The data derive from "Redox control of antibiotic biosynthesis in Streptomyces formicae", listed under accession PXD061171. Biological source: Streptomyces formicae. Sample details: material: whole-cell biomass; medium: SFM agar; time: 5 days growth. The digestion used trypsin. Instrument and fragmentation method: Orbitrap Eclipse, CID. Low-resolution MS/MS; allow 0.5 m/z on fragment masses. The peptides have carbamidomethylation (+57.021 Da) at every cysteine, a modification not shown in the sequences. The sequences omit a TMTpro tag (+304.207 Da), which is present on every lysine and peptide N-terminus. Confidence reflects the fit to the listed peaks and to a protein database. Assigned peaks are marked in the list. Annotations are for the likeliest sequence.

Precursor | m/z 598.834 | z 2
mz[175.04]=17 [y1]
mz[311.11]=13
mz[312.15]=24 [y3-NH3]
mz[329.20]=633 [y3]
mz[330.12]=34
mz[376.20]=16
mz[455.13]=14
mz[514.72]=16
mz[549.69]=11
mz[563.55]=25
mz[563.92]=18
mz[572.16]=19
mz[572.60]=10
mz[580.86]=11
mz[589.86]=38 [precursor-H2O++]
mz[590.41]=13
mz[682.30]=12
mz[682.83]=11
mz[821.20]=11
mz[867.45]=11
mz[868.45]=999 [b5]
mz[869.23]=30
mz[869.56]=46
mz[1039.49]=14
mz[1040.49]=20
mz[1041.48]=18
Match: ALTYDPGR [99%]
Elemental formula: C47[13C]7H86N12[15N]2O16
Calculated monoisotopic mass: 1195.6522 Da
Explained intensity: 82%
Backbone bonds with an ion: 2 of 7
Protein: Alpha-N-acetylglucosaminidase (KY5_2214, A0A291Q6K1)
Observed mass: 1195.653 Da